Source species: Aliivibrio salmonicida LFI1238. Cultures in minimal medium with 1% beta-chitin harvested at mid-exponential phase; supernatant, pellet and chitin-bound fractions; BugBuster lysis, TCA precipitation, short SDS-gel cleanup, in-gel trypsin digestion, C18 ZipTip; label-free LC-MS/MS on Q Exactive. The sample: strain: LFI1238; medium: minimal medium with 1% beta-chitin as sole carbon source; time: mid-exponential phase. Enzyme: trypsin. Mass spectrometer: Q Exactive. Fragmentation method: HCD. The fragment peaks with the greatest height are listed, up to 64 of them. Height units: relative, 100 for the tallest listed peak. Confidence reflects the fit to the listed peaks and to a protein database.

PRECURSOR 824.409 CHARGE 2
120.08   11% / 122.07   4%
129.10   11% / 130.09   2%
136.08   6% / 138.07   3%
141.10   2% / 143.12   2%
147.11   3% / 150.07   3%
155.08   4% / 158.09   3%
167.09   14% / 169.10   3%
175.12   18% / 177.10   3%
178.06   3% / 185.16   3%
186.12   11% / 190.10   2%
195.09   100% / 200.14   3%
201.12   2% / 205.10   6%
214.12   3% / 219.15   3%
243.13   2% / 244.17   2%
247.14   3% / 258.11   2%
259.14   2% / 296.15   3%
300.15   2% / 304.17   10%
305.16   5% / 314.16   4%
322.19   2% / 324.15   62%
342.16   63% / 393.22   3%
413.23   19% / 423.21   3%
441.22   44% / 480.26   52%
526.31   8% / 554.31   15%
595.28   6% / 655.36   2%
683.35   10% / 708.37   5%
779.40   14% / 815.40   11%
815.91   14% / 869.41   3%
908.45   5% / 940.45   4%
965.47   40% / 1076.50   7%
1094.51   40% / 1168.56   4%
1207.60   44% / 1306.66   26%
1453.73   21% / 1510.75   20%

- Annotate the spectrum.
  175.12,y1 +R
322.19,y2 +F
393.22,y3 +A
480.26,y4 +S
595.28,y5 +D
708.37,y6 +I
779.40,y7 +A
908.45,y8 +E
965.47,y9 +G
1094.51,y10 +E
1207.60,y11 +I
1306.66,y12 +V
1453.73,y13 +F
1510.75,y14 +G
195.09,b2 +HG
342.16,b3 +F
441.22,b4 +V
554.31,b5 +I
683.35,b6 +E
869.41,b8 +GE
940.45,b9 +A
1168.56,b11 +ID
158.09,y1-NH3
305.16,y2-NH3
1076.50,y10-H2O
324.15,b3-H2O
423.21,b4-H2O
167.09,a2
314.16,a3
413.23,a4
526.31,a5
655.36,a6
815.40,p-H2O(2+)
177.10,int. GF-CO
205.10,int. GF
219.15,int. FV-CO
243.13,int. IE
247.14,int. FV
258.11,int. GEA
300.15,int. IEG
304.17,int. GFV
120.08,imm. F
815.91,p-H2O(2+) iso1

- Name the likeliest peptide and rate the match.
  HGFVIEGEAIDSAFR
Confidence: 99%

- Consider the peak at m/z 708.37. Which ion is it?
  m/z 708.37 corresponds to y6, i.e. the last 6 residues (IDSAFR), charge 1+.

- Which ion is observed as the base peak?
  The ion b2 gives the peak at m/z 195.09; it corresponds to the first 2 residues (HG), charge 1+.

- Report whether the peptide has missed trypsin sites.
  Missed sites: 0.

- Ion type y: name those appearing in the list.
  y1, y2, y3, y4, y5, y6, y7, y8, y9, y10, y11, y12, y13 and y14.